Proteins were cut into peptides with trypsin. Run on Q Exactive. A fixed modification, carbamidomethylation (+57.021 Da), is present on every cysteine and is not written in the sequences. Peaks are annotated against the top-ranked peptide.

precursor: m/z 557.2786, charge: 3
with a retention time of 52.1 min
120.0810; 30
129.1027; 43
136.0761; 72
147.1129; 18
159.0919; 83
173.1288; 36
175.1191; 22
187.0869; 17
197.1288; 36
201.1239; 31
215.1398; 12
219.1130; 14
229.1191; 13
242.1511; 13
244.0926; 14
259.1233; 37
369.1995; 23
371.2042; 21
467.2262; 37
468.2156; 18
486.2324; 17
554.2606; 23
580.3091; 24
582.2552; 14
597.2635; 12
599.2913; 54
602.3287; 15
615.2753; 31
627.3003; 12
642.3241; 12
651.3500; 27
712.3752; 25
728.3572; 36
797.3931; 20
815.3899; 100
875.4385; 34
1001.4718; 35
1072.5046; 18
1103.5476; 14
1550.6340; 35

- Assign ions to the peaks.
  y1 +K	147.1129
y3 +HS	371.2042
y4 +D	486.2324
y5 +E	615.2753
y6 +L	728.3572
y7 +S	815.3899
y8 +W	1001.4718
y9 +A	1072.5046
b2 +QL	242.1511
y1-18	129.1027
y5-18	597.2635
b4-18	467.2262
b4-17	468.2156
b5-18	580.3091
b6-18	651.3500
internal SL-28	173.1288
internal SL	201.1239
internal DI	229.1191
internal QD	244.0926
immonium W	159.0919

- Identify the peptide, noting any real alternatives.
  * QLQDIAWSLEDHSK [near certain, 99%]
Another precursor seems to contribute: APGTELEVYLTEGHR, charge 3, m/z 557.95; its peaks: y1 175.1191, y3 369.1995, y5 599.2913, y6 712.3752, y7 875.4385, y9 1103.5476